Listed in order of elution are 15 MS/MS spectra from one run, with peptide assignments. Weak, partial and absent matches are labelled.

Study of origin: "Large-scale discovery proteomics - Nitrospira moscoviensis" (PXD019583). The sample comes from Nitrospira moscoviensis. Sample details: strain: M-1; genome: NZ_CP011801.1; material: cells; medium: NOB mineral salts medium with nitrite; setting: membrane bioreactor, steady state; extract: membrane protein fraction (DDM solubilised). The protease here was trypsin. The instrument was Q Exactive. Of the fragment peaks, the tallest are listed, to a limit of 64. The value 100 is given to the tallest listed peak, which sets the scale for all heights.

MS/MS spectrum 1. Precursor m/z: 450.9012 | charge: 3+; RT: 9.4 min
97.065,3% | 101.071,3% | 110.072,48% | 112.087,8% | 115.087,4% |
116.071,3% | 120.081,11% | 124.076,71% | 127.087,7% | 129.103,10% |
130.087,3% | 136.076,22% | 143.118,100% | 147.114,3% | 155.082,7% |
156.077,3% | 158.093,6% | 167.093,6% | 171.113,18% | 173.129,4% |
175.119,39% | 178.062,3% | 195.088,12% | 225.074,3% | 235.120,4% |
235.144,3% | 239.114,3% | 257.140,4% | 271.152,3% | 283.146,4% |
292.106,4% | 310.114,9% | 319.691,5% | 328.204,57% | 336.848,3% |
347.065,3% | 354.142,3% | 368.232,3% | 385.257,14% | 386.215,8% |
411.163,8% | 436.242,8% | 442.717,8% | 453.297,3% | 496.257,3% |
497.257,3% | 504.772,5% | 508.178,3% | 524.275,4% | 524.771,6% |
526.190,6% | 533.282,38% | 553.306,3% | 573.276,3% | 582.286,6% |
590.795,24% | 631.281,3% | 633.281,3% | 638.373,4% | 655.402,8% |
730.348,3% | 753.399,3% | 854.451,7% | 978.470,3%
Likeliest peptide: AVDGHTDNRPIR
Confidence: almost certain, 99%
Calculated mass: 1349.6800 Da; Precursor error: +1.3 ppm; Intensity explained: 66%; Source protein: Putative Outer membrane protein, OmpA/MotB family (NITMOv2_0198, A0A0K2G6R5); Protein's organism: Nitrospira moscoviensis
Assigned peaks: 175.119 is y1 | 385.257 is y3 | 655.402 is y5 | 328.204 is y5++ | 436.242 is y7++ | 504.772 is y8++ | 533.282 is y9++ | 590.795 is y10++ | 171.113 is b2 | 158.093 is y1-NH3 | 368.232 is y3-NH3 | 638.373 is y5-NH3 | 319.691 is y5-NH3++ | 753.399 is y6-NH3 | 854.451 is y7-NH3 | 496.257 is y8-NH3++ | 524.275 is y9-H2O++ | 524.771 is y9-NH3++ | 582.286 is y10-NH3++ | 143.118 is a2 | 167.093 is int(GH-CO) | 195.088 is int(GH) | 239.114 is int(HT) | 271.152 is int(NR) | 310.114 is int(DGH) | 354.142 is int(HTD) | 411.163 is int(DGHT) | 110.072 is imm H | 112.087 is imm R-NH3

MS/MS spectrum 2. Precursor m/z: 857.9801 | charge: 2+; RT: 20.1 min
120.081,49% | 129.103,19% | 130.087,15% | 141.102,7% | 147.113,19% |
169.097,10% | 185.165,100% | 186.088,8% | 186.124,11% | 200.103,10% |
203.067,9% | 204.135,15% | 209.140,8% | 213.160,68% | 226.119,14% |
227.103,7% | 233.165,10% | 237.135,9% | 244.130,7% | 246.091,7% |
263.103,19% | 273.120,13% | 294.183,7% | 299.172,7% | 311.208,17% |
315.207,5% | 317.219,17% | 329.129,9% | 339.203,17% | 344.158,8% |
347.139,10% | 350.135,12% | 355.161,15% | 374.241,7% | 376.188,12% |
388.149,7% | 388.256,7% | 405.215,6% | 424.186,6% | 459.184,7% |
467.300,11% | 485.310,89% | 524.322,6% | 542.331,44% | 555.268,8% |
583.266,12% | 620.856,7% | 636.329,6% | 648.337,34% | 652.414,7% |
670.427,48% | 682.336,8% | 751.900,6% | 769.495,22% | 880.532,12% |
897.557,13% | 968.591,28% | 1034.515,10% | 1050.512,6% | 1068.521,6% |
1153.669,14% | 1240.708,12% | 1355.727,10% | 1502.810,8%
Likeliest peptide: VLFDSGQAQVK[Carbamidomethyl]PAGLK
Confidence: more likely than not, 70%
Assigned peaks: 147.113 is y1 | 317.219 is y3 | 388.256 is y4 | 485.310 is y5 | 670.427 is y6 | 769.495 is y7 | 897.557 is y8 | 968.591 is y9 | 1153.669 is y11 | 1240.708 is y12 | 620.856 is y12++ | 1355.727 is y13 | 1502.810 is y14 | 751.900 is y14++ | 213.160 is b2 | 129.103 is y1-H2O | 130.087 is y1-NH3 | 880.532 is y8-NH3 | 185.165 is a2 | 141.102 is int(PA-CO) | 169.097 is int(PA) | 186.088 is int(GQ) | 200.103 is int(QA) | 203.067 is int(DS) | 226.119 is int(PAG) | 263.103 is int(FD) | 273.120 is int(SGQ) | 299.172 is int(AQV) | 339.203 is int(PAGL) | 344.158 is int(SGQA) | 350.135 is int(FDS) | 376.188 is int(LFD) | 388.149 is int(DSGQ) | 120.081 is imm F

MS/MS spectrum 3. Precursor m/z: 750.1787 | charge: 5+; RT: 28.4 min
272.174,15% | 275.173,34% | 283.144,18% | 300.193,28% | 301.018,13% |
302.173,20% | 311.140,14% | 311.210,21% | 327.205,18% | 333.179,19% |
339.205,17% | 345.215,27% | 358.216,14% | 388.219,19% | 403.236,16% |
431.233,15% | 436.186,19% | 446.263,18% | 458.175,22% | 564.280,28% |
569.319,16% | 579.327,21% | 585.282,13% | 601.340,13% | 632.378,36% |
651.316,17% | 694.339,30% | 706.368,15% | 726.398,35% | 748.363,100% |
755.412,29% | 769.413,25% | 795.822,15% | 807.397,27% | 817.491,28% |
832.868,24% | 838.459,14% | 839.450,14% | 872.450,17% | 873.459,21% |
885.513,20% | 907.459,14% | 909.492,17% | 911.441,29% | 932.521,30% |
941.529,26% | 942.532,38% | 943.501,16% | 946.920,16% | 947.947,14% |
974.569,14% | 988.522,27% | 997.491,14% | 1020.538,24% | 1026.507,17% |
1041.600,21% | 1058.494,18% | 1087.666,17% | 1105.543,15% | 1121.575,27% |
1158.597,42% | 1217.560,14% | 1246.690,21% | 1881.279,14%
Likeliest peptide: TVTFM[Oxidation]PKPIFGDN[Deamidated]GSGMHTHQSIWKDGKPLFAGK
Confidence: less likely, 35%
Other contenders: TVTFMPKPIFGDNGSGM[Oxidation]HTHQSIWKDGKPLFAGK selected as M+1 (less likely, 15%); TVTFM[Oxidation]PKPIFGDNGSGMHTHQSIWKDGKPLFAGK selected as M+1 (less likely, 10%)
Assigned peaks for the first candidate: 275.173 is y3 | 632.378 is y6 | 817.491 is y8 | 932.521 is y9 | 1246.690 is y11 | 302.173 is b3 | 431.233 is b4-H2O

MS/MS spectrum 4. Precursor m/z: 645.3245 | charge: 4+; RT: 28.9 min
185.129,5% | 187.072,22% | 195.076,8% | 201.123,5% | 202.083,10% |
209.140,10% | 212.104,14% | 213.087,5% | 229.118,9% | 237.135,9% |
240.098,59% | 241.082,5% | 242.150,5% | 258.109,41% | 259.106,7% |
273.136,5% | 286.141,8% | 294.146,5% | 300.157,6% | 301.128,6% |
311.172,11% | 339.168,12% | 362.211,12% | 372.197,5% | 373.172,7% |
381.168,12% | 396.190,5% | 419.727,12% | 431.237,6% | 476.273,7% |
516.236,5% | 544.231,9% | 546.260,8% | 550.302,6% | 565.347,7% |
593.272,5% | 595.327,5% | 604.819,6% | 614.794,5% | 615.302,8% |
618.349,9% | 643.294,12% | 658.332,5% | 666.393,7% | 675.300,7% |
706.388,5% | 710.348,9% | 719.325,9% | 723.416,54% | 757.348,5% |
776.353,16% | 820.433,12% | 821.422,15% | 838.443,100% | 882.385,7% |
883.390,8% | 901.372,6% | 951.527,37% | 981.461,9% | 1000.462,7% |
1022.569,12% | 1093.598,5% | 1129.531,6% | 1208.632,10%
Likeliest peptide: EQVGWHYVNSGIDAALN[Deamidated]GTYRVK
Confidence: highly likely, 90%
Calculated mass: 2577.2612 Da; Precursor error: +3.0 ppm; Intensity explained: 74%; Source protein: Putative Nitrite oxidoreductase, alpha subunit (NITMOv2_4538, A0A0K2GJY5); Protein's organism: Nitrospira moscoviensis
Assigned peaks: 565.347 is y4 | 666.393 is y5 | 723.416 is y6 | 362.211 is y6++ | 838.443 is y7 | 419.727 is y7++ | 951.527 is y8 | 476.273 is y8++ | 1022.569 is y9 | 1093.598 is y10 | 1208.632 is y11 | 604.819 is y11++ | 258.109 is b2 | 706.388 is y6-NH3 | 820.433 is y7-H2O | 821.422 is y7-NH3 | 240.098 is b2-H2O | 241.082 is b2-NH3 | 339.168 is b3-H2O | 396.190 is b4-H2O | 719.325 is b6-H2O | 882.385 is b7-H2O | 981.461 is b8-H2O | 185.129 is int(AL) | 187.072 is int(DA) | 201.123 is int(ID-CO) | 202.083 is int(NS) | 229.118 is int(ID) | 259.106 is int(NSG) | 273.136 is int(HY-CO) | 286.141 is int(GID) | 300.157 is int(IDA) | 301.128 is int(HY) | 373.172 is int(SGID) | 381.168 is int(GWH) | 544.231 is int(GWHY) | 883.390 is b7-H2O isotope

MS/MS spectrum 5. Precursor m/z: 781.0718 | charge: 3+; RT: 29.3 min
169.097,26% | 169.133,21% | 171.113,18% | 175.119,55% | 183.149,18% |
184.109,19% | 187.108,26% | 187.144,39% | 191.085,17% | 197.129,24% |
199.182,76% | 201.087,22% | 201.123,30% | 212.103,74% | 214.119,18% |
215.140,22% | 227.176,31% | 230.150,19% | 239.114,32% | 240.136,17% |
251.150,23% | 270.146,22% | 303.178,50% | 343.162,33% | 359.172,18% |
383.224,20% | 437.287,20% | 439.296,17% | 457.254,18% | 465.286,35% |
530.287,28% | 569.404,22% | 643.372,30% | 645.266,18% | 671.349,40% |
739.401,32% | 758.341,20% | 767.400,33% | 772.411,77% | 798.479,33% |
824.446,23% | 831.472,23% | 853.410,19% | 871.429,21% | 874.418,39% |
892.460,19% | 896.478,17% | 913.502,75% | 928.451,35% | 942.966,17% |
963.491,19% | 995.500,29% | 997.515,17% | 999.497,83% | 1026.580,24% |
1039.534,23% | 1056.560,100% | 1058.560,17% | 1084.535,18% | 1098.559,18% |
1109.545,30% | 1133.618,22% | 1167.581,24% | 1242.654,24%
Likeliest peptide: LAYHGDTIGAVSVGNIELFHAR selected as M+1
Confidence: highly likely, 90%
Calculated mass: 2339.2022 Da; Intensity explained: 31%; Source protein: Adenosylmethionine-8-amino-7-oxononanoate aminotransferase (bioA, A0A0K2GFS8); Protein's organism: Nitrospira moscoviensis
Assigned peaks: 175.119 is y1 | 530.287 is y4 | 643.372 is y5 | 772.411 is y6 | 1056.560 is y9 | 1242.654 is y11 | 758.341 is b7 | 871.429 is b8 | 928.451 is b9 | 999.497 is b10 | 1098.559 is b11 | 671.349 is b14++ | 1039.534 is y9-NH3 | 853.410 is b8-H2O | 1167.581 is b12-H2O

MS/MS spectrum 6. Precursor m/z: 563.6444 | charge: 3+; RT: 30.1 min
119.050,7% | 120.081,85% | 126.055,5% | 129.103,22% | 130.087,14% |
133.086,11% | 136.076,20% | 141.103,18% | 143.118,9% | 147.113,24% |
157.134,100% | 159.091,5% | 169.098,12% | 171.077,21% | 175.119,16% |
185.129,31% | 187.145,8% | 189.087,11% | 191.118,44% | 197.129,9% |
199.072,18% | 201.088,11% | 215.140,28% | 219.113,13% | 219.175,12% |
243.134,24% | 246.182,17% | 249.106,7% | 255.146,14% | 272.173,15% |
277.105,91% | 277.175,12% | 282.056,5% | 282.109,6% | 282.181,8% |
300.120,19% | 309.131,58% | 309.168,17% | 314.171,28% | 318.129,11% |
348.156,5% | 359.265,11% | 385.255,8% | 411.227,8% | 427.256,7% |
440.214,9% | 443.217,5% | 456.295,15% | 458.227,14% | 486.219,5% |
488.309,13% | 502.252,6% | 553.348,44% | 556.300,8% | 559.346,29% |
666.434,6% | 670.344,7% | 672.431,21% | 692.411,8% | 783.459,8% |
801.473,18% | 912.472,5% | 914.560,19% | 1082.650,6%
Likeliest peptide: unidentified

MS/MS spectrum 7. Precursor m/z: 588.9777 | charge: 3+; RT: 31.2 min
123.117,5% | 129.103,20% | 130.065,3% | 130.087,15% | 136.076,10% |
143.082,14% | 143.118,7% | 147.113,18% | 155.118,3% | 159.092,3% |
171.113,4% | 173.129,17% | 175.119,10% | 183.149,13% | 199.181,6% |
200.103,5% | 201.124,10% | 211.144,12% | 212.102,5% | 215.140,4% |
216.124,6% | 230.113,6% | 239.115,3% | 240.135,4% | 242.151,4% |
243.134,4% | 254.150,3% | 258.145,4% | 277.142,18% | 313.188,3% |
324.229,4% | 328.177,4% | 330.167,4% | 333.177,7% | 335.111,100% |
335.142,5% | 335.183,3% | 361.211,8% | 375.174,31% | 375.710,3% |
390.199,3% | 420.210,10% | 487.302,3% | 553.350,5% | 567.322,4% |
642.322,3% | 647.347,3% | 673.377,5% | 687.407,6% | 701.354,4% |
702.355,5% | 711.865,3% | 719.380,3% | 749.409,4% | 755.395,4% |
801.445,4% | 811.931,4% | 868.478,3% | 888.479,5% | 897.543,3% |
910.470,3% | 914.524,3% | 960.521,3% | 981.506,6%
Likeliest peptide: unknown

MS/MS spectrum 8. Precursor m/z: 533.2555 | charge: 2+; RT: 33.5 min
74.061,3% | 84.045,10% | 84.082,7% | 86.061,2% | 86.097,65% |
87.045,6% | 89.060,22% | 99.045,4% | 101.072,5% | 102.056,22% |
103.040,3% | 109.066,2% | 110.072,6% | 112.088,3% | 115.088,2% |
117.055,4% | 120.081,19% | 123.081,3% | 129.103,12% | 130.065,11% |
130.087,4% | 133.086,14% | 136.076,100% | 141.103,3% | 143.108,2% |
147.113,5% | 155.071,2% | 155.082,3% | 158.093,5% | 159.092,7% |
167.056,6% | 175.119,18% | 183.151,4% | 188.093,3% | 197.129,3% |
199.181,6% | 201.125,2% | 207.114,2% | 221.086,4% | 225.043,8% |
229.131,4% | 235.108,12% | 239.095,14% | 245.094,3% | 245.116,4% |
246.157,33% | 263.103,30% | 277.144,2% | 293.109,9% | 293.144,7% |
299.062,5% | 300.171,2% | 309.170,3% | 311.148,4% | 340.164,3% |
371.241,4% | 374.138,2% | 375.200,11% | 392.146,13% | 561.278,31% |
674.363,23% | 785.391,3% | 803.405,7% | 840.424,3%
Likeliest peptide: [Formyl]-AYELWEAR
Confidence: more likely than not, 80%
Assigned peaks: 175.119 is y1 | 246.157 is y2 | 375.200 is y3 | 561.278 is y4 | 674.363 is y5 | 803.405 is y6 | 263.103 is b2 | 392.146 is b3 | 158.093 is y1-NH3 | 229.131 is y2-NH3 | 785.391 is y6-H2O | 245.094 is b2-H2O | 374.138 is b3-H2O | 235.108 is a2 | 300.171 is int(LW) | 84.045 is imm E-H2O | 86.097 is imm L/I | 102.056 is imm E | 112.088 is imm R-NH3 | 136.076 is imm Y | 159.092 is imm W

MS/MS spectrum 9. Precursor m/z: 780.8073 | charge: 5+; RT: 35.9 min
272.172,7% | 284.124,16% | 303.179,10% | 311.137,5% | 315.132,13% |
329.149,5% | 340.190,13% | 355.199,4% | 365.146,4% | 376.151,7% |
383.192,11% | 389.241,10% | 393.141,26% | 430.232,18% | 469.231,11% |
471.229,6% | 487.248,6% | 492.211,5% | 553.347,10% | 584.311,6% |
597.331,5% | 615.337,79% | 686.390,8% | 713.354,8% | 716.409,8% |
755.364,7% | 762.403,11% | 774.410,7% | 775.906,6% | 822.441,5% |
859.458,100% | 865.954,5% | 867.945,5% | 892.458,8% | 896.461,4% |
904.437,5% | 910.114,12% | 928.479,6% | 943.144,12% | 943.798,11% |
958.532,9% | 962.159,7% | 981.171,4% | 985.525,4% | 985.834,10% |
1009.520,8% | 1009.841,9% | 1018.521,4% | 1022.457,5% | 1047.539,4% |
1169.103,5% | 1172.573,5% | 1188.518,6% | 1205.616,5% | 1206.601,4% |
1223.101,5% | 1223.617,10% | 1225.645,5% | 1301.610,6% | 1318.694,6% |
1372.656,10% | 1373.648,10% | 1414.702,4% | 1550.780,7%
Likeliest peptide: DNYVTTHEVEIAHLEEKVHVTPGEVLVPFPELEK selected as M+2
Confidence: highly likely, 90%
Calculated mass: 3896.9836 Da; Intensity explained: 64%; Source protein: Putative Quinol-cytochrome c reductase, FeS subunit, modulated with PRC-barrel (Modular protein) (NITMOv2_0734, A0A0K2G8A8); Protein's organism: Nitrospira moscoviensis
Assigned peaks: 389.241 is y3 | 615.337 is y5 | 762.403 is y6 | 859.458 is y7 | 430.232 is y7++ | 958.532 is y8 | 716.409 is y19+++ | 393.141 is b3 | 492.211 is b4 | 1188.518 is b10 | 1301.610 is b11 | 1372.656 is b12 | 755.364 is b13++ | 1172.573 is b20++ | 1223.101 is b21++ | 910.114 is b24+++ | 943.144 is b25+++ | 597.331 is y5-H2O | 365.146 is a3 | 284.124 is int(PGE) | 340.190 is int(PEL) | 355.199 is int(VTPG) | 383.192 is int(PGEV) | 469.231 is int(PELE) | 471.229 is int(PFPE) | 584.311 is int(PFPEL) | 713.354 is int(PFPELE) | 1373.648 is b12 isotope

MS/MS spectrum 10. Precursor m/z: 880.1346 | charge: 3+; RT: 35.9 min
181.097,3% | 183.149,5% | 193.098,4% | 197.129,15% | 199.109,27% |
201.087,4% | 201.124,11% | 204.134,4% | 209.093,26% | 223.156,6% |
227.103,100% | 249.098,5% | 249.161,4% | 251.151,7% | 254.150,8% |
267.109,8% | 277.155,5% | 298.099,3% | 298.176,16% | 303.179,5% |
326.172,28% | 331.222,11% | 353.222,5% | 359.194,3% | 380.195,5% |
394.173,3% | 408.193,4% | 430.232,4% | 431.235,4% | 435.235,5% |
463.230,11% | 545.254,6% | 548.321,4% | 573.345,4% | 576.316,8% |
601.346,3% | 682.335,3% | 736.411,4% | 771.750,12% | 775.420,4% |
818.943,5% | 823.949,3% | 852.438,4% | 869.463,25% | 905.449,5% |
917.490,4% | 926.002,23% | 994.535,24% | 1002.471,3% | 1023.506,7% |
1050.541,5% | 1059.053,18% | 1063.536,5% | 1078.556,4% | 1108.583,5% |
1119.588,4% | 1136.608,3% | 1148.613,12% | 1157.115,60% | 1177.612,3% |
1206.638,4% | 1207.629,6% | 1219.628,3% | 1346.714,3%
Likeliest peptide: [Formyl]-TPVPVEHLTSSVQVITGEYIERR
Confidence: highly likely, 85%
Calculated mass: 2637.3762 Da; Precursor error: +2.2 ppm; Intensity explained: 79%; Source protein: Putative Vitamin B12 transporter BtuB (NITMOv2_1830, A0A0K2GBC1); Protein's organism: Nitrospira moscoviensis
Assigned peaks: 331.222 is y2 | 573.345 is y4 | 736.411 is y5 | 1136.608 is y9 | 775.420 is y13++ | 818.943 is y14++ | 869.463 is y15++ | 926.002 is y16++ | 994.535 is y17++ | 1059.053 is y18++ | 1108.583 is y19++ | 1157.115 is y20++ | 771.750 is y20+++ | 1206.638 is y21++ | 227.103 is b2 | 326.172 is b3 | 905.449 is y7-NH3 | 1119.588 is y9-NH3 | 1346.714 is y11-NH3 | 917.490 is y16-NH3++ | 1050.541 is y18-NH3++ | 1148.613 is y20-NH3++ | 209.093 is b2-H2O | 199.109 is a2 | 298.176 is a3 | 197.129 is int(PV) | 223.156 is int(HL-CO) | 249.098 is int(EH-H2O) | 249.161 is int(YI-CO) | 251.151 is int(HL) | 267.109 is int(EH) | 277.155 is int(YI) | 380.195 is int(EHL) | 463.230 is int(PVEH) | 576.316 is int(PVEHL)

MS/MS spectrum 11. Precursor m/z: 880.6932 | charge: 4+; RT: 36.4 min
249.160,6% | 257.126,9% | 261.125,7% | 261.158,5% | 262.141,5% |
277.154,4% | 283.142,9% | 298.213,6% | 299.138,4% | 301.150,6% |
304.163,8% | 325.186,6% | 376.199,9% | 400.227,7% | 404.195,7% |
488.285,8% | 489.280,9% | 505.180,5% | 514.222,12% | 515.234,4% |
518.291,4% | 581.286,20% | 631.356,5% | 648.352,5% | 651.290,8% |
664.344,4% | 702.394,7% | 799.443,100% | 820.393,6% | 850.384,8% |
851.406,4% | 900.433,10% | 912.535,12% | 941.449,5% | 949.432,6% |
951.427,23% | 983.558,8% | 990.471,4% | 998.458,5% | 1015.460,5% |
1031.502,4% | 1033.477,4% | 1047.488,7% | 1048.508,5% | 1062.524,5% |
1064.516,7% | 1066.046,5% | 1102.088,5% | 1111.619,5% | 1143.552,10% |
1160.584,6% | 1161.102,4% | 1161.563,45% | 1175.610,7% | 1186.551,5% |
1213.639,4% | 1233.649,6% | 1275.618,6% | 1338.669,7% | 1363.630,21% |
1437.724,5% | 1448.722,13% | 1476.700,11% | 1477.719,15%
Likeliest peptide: AQGFIFENTPEFNHGTFGAQITQALPANTQLR selected as M+1
Confidence: more likely than not, 75%
Other contenders: AQGFIFENTPEFN[Deamidated]HGTFGAQITQALPANTQLR (less likely, 5%); AQGFIFENTPEFNHGTFGAQ[Deamidated]ITQALPANTQLR (less likely, 5%)
A deamidated peptide is hard to tell from a heavier isotope of the unmodified one.
Source protein: Uncharacterized protein (NITMOv2_0074, A0A0K2G6C3); Protein's organism: Nitrospira moscoviensis
Assigned peaks for the first candidate: 631.356 is y5 | 702.394 is y6 | 799.443 is y7 | 400.227 is y7++ | 912.535 is y8 | 983.558 is y9 | 1111.619 is y10 | 257.126 is b3 | 404.195 is b4 | 664.344 is b6 | 1033.477 is b19++ | 990.471 is b9-H2O | 1363.630 is b12-H2O | 376.199 is a4 | 283.142 is int(PAN) | 301.150 is int(TQA)

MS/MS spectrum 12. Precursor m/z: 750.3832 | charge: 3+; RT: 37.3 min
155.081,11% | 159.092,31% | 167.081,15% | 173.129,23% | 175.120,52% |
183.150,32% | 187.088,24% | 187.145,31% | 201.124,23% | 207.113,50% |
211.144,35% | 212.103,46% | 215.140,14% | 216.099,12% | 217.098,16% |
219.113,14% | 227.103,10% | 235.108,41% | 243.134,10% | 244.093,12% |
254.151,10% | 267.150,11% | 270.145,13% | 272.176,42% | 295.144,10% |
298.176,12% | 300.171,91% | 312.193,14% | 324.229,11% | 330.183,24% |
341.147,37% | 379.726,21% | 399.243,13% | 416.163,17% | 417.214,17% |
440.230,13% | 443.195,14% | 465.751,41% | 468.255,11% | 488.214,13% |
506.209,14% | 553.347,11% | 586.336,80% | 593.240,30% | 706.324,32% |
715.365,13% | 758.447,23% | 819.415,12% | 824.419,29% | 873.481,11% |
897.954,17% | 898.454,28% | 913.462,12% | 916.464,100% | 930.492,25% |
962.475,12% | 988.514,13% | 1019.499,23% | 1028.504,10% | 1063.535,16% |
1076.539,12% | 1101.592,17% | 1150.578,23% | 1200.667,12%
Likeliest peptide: IPNEFFAALEADGDWQLRR selected as M+1
Confidence: almost certain, 99%
Calculated mass: 2247.1073 Da; Intensity explained: 34%; Source protein: Vitamin B12-dependent ribonucleotide reductase (nrdJ, A0A0K2GCN6); Protein's organism: Nitrospira moscoviensis
Assigned peaks: 175.120 is y1 | 758.447 is y5 | 379.726 is y5++ | 930.492 is y7 | 465.751 is y7++ | 715.365 is y12++ | 824.419 is y14++ | 897.954 is y15++ | 962.475 is y16++ | 1019.499 is y17++ | 211.144 is b2 | 819.415 is b7 | 913.462 is y7-NH3 | 1028.504 is y8-NH3 | 183.150 is a2 | 244.093 is int(ADG) | 341.147 is int(PNE) | 488.214 is int(PNEF) | 706.324 is int(PNEFFA) | 159.092 is imm W | 898.454 is y15++ isotope

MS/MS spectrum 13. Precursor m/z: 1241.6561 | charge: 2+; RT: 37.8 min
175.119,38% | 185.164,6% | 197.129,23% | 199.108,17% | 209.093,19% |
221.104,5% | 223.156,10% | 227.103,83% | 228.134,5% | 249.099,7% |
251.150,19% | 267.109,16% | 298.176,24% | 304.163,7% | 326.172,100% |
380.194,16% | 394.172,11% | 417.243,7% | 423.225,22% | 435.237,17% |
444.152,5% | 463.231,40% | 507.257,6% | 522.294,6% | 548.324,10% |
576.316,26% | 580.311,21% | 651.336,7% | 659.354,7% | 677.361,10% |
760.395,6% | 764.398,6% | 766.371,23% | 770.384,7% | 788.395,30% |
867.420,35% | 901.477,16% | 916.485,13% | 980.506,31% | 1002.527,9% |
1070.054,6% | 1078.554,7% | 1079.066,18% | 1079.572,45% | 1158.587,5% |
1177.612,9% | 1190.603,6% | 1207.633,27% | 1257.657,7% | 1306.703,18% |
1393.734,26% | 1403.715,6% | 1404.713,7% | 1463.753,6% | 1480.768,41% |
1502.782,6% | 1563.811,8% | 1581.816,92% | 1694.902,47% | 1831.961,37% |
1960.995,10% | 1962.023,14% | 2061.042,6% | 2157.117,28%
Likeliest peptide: [Formyl]-TPVPVEHLTSSVQVITGEYIER
Confidence: highly likely, 90%
Calculated mass: 2481.2751 Da; Precursor error: +9.1 ppm; Intensity explained: 92%; Source protein: Putative Vitamin B12 transporter BtuB (NITMOv2_1830, A0A0K2GBC1); Protein's organism: Nitrospira moscoviensis
Assigned peaks: 175.119 is y1 | 304.163 is y2 | 417.243 is y3 | 580.311 is y4 | 766.371 is y6 | 867.420 is y7 | 980.506 is y8 | 1079.572 is y9 | 1207.633 is y10 | 1306.703 is y11 | 1393.734 is y12 | 1480.768 is y13 | 1581.816 is y14 | 1694.902 is y15 | 1831.961 is y16 | 916.485 is y16++ | 1960.995 is y17 | 2157.117 is y19 | 1079.066 is y19++ | 227.103 is b2 | 326.172 is b3 | 423.225 is b4 | 522.294 is b5 | 651.336 is b6 | 788.395 is b7 | 901.477 is b8 | 1002.527 is b9 | 1403.715 is b13 | 1502.782 is b14 | 1190.603 is y10-NH3 | 1463.753 is y13-NH3 | 1563.811 is y14-H2O | 1070.054 is y19-H2O++ | 209.093 is b2-H2O | 770.384 is b7-H2O | 1158.587 is b11-H2O | 1257.657 is b12-H2O | 199.108 is a2 | 298.176 is a3 | 760.395 is a7 | 197.129 is int(PV) | 223.156 is int(HL-CO) | 228.134 is int(VQ) | 249.099 is int(EH-H2O) | 251.150 is int(HL) | 267.109 is int(EH) | 380.194 is int(EHL) | 463.231 is int(PVEH) | 576.316 is int(PVEHL) | 659.354 is int(PVPVEH) | 677.361 is int(PVEHLT) | 1404.713 is b13 isotope

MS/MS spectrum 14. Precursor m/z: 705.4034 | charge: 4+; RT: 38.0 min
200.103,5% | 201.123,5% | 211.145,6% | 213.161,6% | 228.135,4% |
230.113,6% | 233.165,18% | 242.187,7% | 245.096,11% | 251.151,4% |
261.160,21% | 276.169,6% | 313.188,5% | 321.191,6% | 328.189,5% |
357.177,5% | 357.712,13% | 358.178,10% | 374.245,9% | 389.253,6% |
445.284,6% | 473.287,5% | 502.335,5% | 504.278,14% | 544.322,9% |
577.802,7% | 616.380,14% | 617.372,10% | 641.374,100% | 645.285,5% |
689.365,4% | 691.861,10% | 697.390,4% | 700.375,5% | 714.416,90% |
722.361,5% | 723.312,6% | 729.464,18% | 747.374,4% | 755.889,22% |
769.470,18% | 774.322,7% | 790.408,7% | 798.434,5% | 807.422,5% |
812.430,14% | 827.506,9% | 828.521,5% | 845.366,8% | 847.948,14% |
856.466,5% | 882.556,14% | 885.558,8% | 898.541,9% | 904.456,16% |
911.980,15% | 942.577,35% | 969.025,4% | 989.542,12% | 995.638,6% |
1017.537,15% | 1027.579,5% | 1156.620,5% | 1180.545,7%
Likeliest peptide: ELRDIYNIHLDQLAQLLKPALQGR selected as M+1
Confidence: almost certain, 99%
Calculated mass: 2816.5661 Da; Intensity explained: 41%; Source protein: HTH tetR-type domain-containing protein (NITMOv2_3878, A0A0K2GH27); Protein's organism: Nitrospira moscoviensis
Assigned peaks: 473.287 is y4 | 544.322 is y5 | 641.374 is y6 | 321.191 is y6++ | 769.470 is y7 | 882.556 is y8 | 995.638 is y9 | 790.408 is b6 | 904.456 is b7 | 1017.537 is b8 | 577.802 is b9++ | 691.861 is b11++ | 755.889 is b12++ | 812.430 is b13++ | 847.948 is b14++ | 911.980 is b15++ | 747.374 is b12-NH3++ | 989.542 is a8 | 313.188 is int(QLA) | 357.177 is int(LDQ)

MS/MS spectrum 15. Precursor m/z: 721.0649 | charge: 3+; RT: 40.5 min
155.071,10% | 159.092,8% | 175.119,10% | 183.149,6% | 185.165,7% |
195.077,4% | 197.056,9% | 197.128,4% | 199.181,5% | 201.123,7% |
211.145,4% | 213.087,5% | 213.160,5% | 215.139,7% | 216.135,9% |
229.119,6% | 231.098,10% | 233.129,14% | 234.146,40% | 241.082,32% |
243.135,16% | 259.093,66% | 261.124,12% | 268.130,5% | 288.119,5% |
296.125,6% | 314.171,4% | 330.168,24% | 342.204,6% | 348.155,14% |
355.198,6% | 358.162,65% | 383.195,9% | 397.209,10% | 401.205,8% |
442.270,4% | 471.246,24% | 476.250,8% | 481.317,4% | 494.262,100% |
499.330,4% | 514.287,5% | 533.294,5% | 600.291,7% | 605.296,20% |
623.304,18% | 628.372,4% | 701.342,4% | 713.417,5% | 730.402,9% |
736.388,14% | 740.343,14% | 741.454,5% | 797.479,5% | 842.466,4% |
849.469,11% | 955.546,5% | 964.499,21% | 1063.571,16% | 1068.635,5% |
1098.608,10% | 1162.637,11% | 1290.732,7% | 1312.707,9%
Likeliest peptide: [Formyl]-TEVLETGIKVVDLLEPYSK
Confidence: highly likely, 90%
Calculated mass: 2160.1566 Da; Precursor error: +7.5 ppm; Intensity explained: 82%; Source protein: ATP synthase subunit beta (atpD, A0A0K2G7Z8); Protein's organism: Nitrospira moscoviensis
Assigned peaks: 234.146 is y2 | 397.209 is y3 | 494.262 is y4 | 623.304 is y5 | 736.388 is y6 | 849.469 is y7 | 964.499 is y8 | 1063.571 is y9 | 1162.637 is y10 | 1290.732 is y11 | 259.093 is b2 | 358.162 is b3 | 471.246 is b4 | 600.291 is b5 | 701.342 is b6 | 1098.608 is b10 | 1312.707 is b12 | 216.135 is y2-H2O | 476.250 is y4-H2O | 605.296 is y5-H2O | 241.082 is b2-H2O | 740.343 is b7-H2O | 231.098 is a2 | 330.168 is a3 | 185.165 is int(VL-CO) | 201.123 is int(EV-CO) | 213.160 is int(VL) | 215.139 is int(LE-CO) | 229.119 is int(EV) | 233.129 is int(PY-CO) | 243.135 is int(LE) | 261.124 is int(PY) | 288.119 is int(ETG) | 314.171 is int(VVD) | 342.204 is int(EVL) | 348.155 is int(PYS) | 401.205 is int(LETG) | 442.270 is int(KVVD)